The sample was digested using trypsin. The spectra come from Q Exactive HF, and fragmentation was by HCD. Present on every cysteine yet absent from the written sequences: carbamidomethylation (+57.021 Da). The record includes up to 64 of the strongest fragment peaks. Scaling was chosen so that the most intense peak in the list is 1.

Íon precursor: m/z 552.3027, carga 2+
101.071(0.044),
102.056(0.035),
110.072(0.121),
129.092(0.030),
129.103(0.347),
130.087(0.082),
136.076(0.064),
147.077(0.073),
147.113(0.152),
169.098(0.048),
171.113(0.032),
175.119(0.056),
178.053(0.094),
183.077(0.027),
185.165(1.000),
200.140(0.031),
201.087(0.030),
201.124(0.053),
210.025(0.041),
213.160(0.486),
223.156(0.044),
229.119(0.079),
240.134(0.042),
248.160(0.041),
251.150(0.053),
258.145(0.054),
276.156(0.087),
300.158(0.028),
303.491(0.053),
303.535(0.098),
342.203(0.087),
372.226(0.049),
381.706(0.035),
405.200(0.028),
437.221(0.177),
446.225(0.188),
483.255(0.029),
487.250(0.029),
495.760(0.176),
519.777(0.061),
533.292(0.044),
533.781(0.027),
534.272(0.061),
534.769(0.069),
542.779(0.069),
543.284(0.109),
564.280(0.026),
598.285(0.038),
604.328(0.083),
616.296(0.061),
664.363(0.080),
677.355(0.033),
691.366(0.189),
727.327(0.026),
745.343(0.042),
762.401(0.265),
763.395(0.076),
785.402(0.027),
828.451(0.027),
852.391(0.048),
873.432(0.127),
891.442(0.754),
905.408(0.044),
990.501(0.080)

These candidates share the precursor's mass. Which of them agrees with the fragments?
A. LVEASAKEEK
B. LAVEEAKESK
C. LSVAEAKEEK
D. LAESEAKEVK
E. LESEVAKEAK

(A)
The number of matched b and y ions is 14 for A, 4 for B, 9 for C, 3 for D and 3 for E.

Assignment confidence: 99%
Fragment annotation:
102.056: imm(E)
129.103: y1-18
130.087: y1-17
147.113: y1
183.077: internal EA-18
185.165: a2
200.140: internal AK
201.087: internal EA
201.124: internal VE-28
213.160: b2
229.119: internal VE
258.145: y2-18
276.156: y2
300.158: internal VEA
342.203: b3
381.706: y7^2
405.200: y3
437.221: y8-18^2
446.225: y8^2
487.250: y9-17^2
495.760: y9^2
533.292: y4
604.328: y5
691.366: y6
762.401: y7
828.451: b8
873.432: y8-18
891.442: y8